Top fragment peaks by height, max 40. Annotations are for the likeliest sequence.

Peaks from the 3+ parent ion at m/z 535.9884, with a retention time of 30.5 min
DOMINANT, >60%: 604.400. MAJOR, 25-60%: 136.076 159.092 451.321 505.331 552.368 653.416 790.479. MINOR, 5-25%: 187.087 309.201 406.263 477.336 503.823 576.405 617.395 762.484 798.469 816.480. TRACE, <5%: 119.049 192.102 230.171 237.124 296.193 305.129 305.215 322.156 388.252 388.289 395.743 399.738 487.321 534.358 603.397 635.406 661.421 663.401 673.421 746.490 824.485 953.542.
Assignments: y1 (451.321); y2 (552.368); y3 (653.416); y4 (816.480); b1 (406.263); b2 (505.331); b3 (604.400); b4 (790.479); b5 (953.542); y2-H2O (534.358); y3-H2O (635.406); y4-H2O (798.469); y4-H2O^2+ (399.738); b2-H2O (487.321); a2 (477.336); a3 (576.405); a4 (762.484); Y immonium (136.076); W immonium (159.092); intact tag (305.215)
Possible sequences:
1) [TMTpro]-TVVWYTTK[TMTpro], 0.99
Elemental formula: C64[13C]14H122N12[15N]4O19
Theoretical neutral mass: 1604.9423 Da
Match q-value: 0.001
Precursor neutral mass: 1604.943 Da

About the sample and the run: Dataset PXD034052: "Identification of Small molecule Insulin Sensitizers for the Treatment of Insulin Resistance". Sampled organism(s): Mus musculus. The sample: multiplex: pooled TMTpro-16plex channels of mixed experimental conditions. Protease for the digest: trypsin. Fragment spectra were generated by HCD and measured on Orbitrap Eclipse.